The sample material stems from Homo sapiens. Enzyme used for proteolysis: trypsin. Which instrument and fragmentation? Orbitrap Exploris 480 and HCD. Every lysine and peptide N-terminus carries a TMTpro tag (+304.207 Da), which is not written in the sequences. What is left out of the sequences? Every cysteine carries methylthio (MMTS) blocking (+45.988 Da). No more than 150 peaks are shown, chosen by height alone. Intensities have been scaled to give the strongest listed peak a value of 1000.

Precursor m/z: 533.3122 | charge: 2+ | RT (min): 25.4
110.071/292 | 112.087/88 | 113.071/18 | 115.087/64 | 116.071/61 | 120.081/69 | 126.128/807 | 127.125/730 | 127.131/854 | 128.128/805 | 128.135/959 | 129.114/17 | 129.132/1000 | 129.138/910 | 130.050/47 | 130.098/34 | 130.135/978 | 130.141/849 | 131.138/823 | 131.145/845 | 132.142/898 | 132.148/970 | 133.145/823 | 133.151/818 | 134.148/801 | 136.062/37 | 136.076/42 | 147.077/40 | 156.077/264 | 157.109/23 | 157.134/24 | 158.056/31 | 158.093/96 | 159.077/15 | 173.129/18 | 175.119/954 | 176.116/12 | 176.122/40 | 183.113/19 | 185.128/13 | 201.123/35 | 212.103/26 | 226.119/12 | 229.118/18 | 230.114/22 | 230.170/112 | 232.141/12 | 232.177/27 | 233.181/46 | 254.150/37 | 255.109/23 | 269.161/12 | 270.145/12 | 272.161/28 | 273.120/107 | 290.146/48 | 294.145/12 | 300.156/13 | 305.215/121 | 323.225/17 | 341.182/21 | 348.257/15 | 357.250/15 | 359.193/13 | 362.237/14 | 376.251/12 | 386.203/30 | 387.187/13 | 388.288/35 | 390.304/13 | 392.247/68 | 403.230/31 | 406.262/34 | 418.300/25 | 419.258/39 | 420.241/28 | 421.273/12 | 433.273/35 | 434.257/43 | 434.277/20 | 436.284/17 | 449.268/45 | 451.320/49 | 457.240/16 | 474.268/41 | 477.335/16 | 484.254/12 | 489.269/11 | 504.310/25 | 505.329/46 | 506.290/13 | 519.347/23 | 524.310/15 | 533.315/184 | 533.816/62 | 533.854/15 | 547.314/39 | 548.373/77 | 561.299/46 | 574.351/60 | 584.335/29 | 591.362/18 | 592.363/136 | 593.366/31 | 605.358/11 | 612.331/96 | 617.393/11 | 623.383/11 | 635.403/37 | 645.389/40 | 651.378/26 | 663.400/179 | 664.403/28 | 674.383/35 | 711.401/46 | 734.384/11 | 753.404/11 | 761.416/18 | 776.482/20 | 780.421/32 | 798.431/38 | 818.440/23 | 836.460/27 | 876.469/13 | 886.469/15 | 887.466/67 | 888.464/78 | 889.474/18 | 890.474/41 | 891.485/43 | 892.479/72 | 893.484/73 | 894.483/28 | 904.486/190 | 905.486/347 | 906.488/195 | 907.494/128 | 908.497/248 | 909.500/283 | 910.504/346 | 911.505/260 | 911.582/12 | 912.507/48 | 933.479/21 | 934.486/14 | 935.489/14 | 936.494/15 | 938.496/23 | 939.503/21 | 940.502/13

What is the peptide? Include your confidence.
* SLSAIDR - firm

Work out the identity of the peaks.
112.087 imm. R-NH3; 126.128 tag reporter; 127.125 tag reporter; 127.131 tag reporter; 128.128 tag reporter; 128.135 tag reporter; 129.114 imm. R; 129.132 tag reporter; 129.138 tag reporter; 130.135 tag reporter; 130.141 tag reporter; 131.138 tag reporter; 131.145 tag reporter; 132.142 tag reporter; 132.148 tag reporter; 133.145 tag reporter; 133.151 tag reporter; 134.148 tag reporter; 157.109 y1-H2O; 158.093 y1-NH3; 175.119 y1; 176.122 y1 isotope; 254.150 internal-LSA-H2O; 272.161 internal-LSA; 273.120 y2-NH3; 290.146 y2; 300.156 internal-AID; 305.215 cleaved tag; 386.203 y3-NH3; 387.187 internal-SAID; 392.247 b1; 403.230 y3; 457.240 y4-NH3; 474.268 y4; 477.335 a2; 505.329 b2; 524.310 precursor-H2O²⁺; 533.315 precursor²⁺; 533.816 precursor²⁺ isotope; 561.299 y5; 574.351 b3-H2O; 592.363 b3; 593.366 b3 isotope; 635.403 a4; 645.389 b4-H2O; 663.400 b4; 664.403 b4 isotope; 674.383 y6; 776.482 b5

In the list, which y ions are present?
y1, y2, y3, y4, y5 and y6.

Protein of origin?
Apoptosis-inducing factor 1, mitochondrial (AIFM1, O95831), residues 266 to 272.